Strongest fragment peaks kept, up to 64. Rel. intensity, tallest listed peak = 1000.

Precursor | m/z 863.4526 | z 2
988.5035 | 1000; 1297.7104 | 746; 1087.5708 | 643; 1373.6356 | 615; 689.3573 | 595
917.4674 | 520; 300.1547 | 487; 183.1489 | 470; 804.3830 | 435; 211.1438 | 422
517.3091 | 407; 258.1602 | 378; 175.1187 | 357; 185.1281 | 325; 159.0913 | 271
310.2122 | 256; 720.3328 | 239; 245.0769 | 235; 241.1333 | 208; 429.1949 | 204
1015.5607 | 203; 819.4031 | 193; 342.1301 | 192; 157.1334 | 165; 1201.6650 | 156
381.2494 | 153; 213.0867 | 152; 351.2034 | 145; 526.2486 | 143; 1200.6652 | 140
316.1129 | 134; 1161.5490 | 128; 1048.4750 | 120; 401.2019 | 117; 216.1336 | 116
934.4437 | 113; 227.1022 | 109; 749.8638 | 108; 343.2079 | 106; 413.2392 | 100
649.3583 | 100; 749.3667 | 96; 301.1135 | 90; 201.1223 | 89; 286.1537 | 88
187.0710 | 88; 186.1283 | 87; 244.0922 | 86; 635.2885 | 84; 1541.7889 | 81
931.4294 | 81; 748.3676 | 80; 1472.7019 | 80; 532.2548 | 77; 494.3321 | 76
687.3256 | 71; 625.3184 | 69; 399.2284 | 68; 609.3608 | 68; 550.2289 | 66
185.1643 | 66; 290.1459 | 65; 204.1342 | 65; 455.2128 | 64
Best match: IADEPIVALDGDTAGLR (0.99)
PTMs: none
Theoretical neutral mass: 1724.8945 Da
Explained intensity: 66%
Source protein: DNA primase (dnaG, Q5LSL8)
Residues: 303-319
Taxon: Ruegeria pomeroyi
Stretches of unproven order: I1-A2, G11-D12, T13-L16
Interpreted peaks: 988.5035: y10+; 1297.7104: y13+; 1087.5708: y11+; 689.3573: y7+; 917.4674: y9+; 300.1547: b3+; 183.1489: int. PI-CO; 804.3830: y8+; 211.1438: int. PI; 517.3091: y5+; 175.1187: y1+; 185.1281: b2+; 310.2122: int. PIV; 245.0769: int. DE; 429.1949: b4+; 342.1301: int. DEP; 157.1334: a2+; 1201.6650: y12+ iso1; 381.2494: int. PIVA; 526.2486: b5+; 1200.6652: y12+; 316.1129: int. ADE; 401.2019: a4+; 227.1022: int. EP; 649.3583: y13++; 187.0710: int. AD; 1541.7889: y15+; 494.3321: int. PIVAL; 609.3608: int. PIVALD; 455.2128: int. DEPI
Likely interfering peptide: WVDQGVGC(cam)SKVPDINDVGLMEDR, charge 3, m/z 863.74; its peaks: 286.1537: b2+; 290.1459: y2+; 550.2289: y4+; 720.3328: y6+; 819.4031: y7+; 1048.4750: y9+; 1161.5490: y10+; 1373.6356: y12+; 1472.7019: y13+

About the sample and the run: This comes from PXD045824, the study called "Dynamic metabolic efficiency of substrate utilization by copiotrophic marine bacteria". Species listed for the study: Alteromonas macleodii and Ruegeria pomeroyi DSS-3. Sample details: strain: DSS-3; material: cells; medium: acetate. The sample was digested using trypsin. Instrument: Orbitrap Fusion.